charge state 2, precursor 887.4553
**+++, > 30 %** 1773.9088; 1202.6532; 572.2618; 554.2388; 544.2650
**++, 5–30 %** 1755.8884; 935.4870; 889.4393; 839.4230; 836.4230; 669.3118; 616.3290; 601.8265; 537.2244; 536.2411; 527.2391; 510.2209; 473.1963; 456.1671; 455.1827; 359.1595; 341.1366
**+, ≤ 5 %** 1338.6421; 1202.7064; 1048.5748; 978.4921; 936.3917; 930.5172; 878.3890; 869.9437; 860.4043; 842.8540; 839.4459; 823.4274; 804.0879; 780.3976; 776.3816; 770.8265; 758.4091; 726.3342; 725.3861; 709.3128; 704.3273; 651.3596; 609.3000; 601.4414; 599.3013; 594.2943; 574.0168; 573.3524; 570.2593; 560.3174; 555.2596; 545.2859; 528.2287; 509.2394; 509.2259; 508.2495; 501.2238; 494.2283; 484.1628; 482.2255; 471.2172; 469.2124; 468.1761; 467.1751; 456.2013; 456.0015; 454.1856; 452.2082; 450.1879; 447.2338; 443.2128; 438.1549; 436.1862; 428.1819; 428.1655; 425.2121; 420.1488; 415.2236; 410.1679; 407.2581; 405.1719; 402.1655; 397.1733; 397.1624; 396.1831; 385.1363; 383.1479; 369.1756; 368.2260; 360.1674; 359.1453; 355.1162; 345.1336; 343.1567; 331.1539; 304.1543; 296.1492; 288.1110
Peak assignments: {"y2 +ER": 304.15, "y6": 616.33, "y8 +GY": 836.42, "y9 +V": 935.49, "y10 +I": 1048.57, "y12 +PG": 1202.65, "y12^2": 601.83, "y13^2 +V": 651.36, "y16^2 +TEN": 823.43, "b4": 359.16, "b5 +N": 473.20, "b6 +V": 572.26, "b7 +P": 669.31, "b8 +G": 726.33, "b9 +I": 839.42, "y6-NH3": 599.30, "b5-H2O": 455.18, "b5-NH3": 456.17, "b8-NH3": 709.31, "b11-NH3": 978.49, "precursor": 1773.91, "internal ENV": 343.16}
Top candidate: AGTENVPGIVGYGLAAER (prob. 99%)
Order not fixed by the main ion series: A1-G2, T3-E4, G11-Y12, G13-A16, E17-R18

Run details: Proteins were digested with trypsin.